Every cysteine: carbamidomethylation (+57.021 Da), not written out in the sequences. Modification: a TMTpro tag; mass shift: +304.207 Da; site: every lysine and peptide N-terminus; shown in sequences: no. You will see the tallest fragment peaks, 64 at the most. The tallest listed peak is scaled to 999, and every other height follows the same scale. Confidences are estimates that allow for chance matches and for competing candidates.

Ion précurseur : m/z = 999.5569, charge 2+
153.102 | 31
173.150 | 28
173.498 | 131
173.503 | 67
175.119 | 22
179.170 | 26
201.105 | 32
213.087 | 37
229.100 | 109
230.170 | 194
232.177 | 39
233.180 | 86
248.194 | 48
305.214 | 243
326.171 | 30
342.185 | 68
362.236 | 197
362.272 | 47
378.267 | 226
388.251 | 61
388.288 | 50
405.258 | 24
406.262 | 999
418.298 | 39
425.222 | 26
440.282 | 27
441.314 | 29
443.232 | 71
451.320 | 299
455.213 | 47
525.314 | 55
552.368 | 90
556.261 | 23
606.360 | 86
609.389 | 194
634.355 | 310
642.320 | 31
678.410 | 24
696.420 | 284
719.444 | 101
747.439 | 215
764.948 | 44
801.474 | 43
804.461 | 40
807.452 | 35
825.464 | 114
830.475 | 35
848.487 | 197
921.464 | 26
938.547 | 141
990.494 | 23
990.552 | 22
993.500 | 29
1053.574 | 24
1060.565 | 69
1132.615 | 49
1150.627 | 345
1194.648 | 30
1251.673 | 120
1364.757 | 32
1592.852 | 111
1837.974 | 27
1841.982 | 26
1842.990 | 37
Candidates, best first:
- TPMITPDLESGTK (confidence 0.99)
Calculated monoisotopic mass: 1997.1000 Da; Matched intensity: 75%; Bonds covered: 11 of 12; Species: Rattus norvegicus; Order taken from the database: P2-M3
Fragment matches:
y1+: 451.320
y2+: 552.368
y3+: 609.389
y4+: 696.420
y5+: 825.464
y6+: 938.547
y7+: 1053.574
y8+: 1150.627
y9+: 1251.673
y10+: 1364.757
y12+: 1592.852
b1+: 406.262
b3+: 634.355
b4+: 747.439
b5+: 848.487
b7+: 1060.565
y4-H2O+: 678.410
y5-H2O+: 807.452
y8-H2O+: 1132.615
b5-H2O+: 830.475
a1+: 378.267
a3+: 606.360
a4+: 719.444
precursor-H2O++: 990.552
internal PM-CO: 201.105
internal PD: 213.087
internal PM: 229.100
internal PDL: 326.171
internal PMI: 342.185
internal PMIT: 443.232
internal PDLE: 455.213
cleaved tag: 305.214

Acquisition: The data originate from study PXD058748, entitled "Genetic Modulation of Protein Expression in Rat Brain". Taxon: Rattus norvegicus. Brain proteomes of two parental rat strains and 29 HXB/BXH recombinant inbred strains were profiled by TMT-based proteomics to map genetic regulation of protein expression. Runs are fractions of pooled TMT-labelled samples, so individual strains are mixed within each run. Sample details: material: whole brain. Enzyme used for proteolysis: trypsin. How were the spectra acquired? On Orbitrap Fusion, using HCD.